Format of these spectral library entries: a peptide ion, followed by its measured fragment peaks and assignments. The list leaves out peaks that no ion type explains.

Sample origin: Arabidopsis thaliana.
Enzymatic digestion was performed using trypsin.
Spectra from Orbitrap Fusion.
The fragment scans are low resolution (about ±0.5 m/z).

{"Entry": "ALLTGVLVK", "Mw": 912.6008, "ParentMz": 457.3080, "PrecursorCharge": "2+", "mz_values": [157.02,729.51,616.38,185.08,515.36,359.29,730.52,617.35,246.24,147.14,129.12,298.30,516.43,555.41,438.26,360.19,498.37,650.41,229.17,381.27], "intensity_values": [1.00,0.93,0.73,0.48,0.34,0.28,0.28,0.22,0.21,0.10,0.09,0.09,0.08,0.07,0.06,0.06,0.05,0.05,0.05,0.04], "label": ["a2","y7","y6","b2","y5","y3","y7 isotope","y6 isotope","y2","y1","y1-18","b3","y5 isotope","b6","b5-18","y3 isotope","y5-17","b7-18","y2-17","b4-18"]}
Chance of being right: 0.99

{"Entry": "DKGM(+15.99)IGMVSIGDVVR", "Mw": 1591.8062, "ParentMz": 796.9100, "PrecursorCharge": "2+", "mz_values": [1032.52,745.35,844.43,1145.56,1033.51,975.56,1349.63,739.54,545.35,1146.71,976.55,448.05,746.40,175.06,658.44,845.52,488.14,533.22,561.22,283.16,749.38], "intensity_values": [1.00,0.45,0.38,0.36,0.35,0.18,0.17,0.17,0.16,0.15,0.14,0.13,0.13,0.12,0.10,0.10,0.10,0.09,0.08,0.08,0.07], "label": ["y10","y7","y8","y11","y10 isotope","y9","y13","y14^2+","y5","y11 isotope","y9 isotope","b4","y7 isotope","y1","y6","y8 isotope","y4","a5","b5","b3-18","b7"]}
Chance of being right: 0.99